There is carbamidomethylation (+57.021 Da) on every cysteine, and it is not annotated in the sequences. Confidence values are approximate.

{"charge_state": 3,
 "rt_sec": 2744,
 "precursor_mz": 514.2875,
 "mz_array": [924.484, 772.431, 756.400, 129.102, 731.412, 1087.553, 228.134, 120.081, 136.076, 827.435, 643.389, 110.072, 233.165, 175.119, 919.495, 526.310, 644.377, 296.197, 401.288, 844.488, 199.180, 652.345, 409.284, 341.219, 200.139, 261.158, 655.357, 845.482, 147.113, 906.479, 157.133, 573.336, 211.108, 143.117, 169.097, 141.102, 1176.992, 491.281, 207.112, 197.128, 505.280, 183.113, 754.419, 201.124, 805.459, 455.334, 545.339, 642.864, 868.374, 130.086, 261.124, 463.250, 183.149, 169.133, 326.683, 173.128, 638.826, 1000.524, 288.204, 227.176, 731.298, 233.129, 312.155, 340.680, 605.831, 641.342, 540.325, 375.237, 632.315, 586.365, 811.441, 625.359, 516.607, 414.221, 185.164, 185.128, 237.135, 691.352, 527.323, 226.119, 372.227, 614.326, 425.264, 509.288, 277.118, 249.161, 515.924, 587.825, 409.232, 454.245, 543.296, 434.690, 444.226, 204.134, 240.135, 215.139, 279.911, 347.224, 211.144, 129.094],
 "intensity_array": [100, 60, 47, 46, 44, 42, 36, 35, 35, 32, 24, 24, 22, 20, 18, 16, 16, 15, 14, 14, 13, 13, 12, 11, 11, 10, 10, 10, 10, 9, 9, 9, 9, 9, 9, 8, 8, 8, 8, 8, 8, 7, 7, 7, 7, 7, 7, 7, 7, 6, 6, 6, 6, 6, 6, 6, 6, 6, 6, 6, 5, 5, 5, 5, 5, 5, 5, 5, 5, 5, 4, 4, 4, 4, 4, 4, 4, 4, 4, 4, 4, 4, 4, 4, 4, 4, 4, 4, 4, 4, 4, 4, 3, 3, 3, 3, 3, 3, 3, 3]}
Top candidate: LNLIYPATETHIR
Probability: 0.99
Modifications: none
Chemical formula: C70H113N19O20
Mass error: -0.2 ppm
Bond coverage: 11 of 12
Source protein: 5'-(N(7)-methyl 5'-triphosphoguanosine)-(mRNA) diphosphatase (CAALFM_C701190WA, A0A1D8PQS6)
Residues: 88-100
Measured neutral mass: 1539.841 Da
Annotated peaks: {"H immonium": 110.07, "Y immonium": 136.08, "y1": 175.12, "a2": 200.14, "b2-NH3": 211.11, "b2": 228.13, "y2": 288.20, "b3": 341.22, "y7 2+": 414.22, "y3": 425.26, "y4-NH3": 509.29, "y4": 526.31, "y5": 655.36, "y6": 756.40, "y7": 827.44, "y8-H2O": 906.48, "y8": 924.48, "y9": 1087.55}

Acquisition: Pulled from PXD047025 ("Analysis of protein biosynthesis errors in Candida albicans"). organism=Candida albicans. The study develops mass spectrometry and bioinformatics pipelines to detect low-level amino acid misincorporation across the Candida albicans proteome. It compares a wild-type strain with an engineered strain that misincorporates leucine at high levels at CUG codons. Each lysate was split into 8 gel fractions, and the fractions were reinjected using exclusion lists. Proteins were digested with trypsin. Mass spectrometer used: Q Exactive.